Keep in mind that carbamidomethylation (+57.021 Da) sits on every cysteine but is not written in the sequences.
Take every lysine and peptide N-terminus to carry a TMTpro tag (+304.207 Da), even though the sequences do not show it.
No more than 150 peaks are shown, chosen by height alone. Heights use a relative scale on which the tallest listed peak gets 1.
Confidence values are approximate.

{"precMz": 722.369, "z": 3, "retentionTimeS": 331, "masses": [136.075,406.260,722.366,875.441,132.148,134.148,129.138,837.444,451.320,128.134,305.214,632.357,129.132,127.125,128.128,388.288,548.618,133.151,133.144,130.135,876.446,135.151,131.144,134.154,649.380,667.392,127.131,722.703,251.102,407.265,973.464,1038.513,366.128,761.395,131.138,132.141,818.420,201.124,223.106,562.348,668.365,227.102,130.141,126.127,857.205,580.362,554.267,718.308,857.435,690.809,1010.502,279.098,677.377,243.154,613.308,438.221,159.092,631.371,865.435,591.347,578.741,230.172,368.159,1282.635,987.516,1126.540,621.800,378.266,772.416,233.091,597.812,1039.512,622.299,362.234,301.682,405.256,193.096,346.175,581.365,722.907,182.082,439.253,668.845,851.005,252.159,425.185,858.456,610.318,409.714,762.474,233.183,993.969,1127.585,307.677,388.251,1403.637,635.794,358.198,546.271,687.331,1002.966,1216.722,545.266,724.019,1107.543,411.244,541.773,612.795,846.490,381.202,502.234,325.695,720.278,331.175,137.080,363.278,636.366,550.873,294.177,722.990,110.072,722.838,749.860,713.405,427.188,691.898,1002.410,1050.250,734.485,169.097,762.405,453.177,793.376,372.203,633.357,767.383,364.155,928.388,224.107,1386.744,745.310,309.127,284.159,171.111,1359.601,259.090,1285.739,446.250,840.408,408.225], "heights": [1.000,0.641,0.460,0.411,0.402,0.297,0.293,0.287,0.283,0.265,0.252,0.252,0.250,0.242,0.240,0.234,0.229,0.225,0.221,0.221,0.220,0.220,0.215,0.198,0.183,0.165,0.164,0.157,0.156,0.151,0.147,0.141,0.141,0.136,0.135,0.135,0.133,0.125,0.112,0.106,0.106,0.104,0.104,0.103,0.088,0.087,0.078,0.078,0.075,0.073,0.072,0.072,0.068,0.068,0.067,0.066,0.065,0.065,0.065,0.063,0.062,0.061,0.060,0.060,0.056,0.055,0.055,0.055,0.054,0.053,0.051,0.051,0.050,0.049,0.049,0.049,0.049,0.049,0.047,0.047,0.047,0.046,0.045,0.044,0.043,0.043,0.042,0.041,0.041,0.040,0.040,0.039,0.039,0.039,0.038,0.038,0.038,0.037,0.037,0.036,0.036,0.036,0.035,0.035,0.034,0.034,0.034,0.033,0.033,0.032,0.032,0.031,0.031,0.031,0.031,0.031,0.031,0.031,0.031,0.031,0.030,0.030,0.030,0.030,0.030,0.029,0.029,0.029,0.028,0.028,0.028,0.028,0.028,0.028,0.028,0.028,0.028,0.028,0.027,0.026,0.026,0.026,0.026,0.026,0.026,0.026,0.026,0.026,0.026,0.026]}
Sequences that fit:
1) TPEEGGYS(-h2o)YDISEK (45%)
2) TPEEGGYSYDIS(-h2o)EK (40%)
3) another sequence or form (15%)
Source protein: Microtubule-associated protein 1B (MAP1B, P46821)
Organism: Homo sapiens
Measured neutral mass: 2164.085 Da
Fragment ions under the best match: reporter = 126.127, reporter = 127.125, reporter = 127.131, reporter = 128.128, reporter = 128.134, reporter = 129.132, reporter = 129.138, reporter = 130.135, reporter = 130.141, reporter = 131.138, reporter = 131.144, reporter = 132.141, reporter = 132.148, reporter = 133.144, reporter = 133.151, reporter = 134.148, reporter = 134.154, reporter = 135.151, imm. Y = 136.075, imm. Y 13C = 137.080, internal IS = 201.124, internal PE = 227.102, internal YS(-h2o) = 233.091, internal YD-CO = 251.102, internal EE = 259.090, internal YD = 279.098, tag ion = 305.214, a1 = 378.266, b1 = 406.260, b1 13C = 407.265, y5-H2O++ = 439.253, y1 = 451.320, internal GYS(-h2o)Y = 453.177, y2-H2O = 562.348, y2 = 580.362, y2 13C = 581.365, b3 = 632.357, b3 13C = 633.357, y3-H2O = 649.380, y3 = 667.392, prec+++ = 722.366, prec+++ 13C = 722.703, b4 = 761.395, b4 13C = 762.405, y4-H2O = 762.474, y11++ = 767.383, b5 = 818.420, b6-H2O = 857.435, b6 = 875.441, b6 13C = 876.446, b7 = 1038.513, b7 13C = 1039.512, b8 = 1107.543, y7 = 1127.585

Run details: Organism: Homo sapiens. Sample conditions: run type: fraction series; material: spinal cord tissue; extract: high-pH reversed-phase peptide fraction; fraction: 49. Digestion enzyme: trypsin. Instrument used: Orbitrap Astral. Fragmentation used: HCD.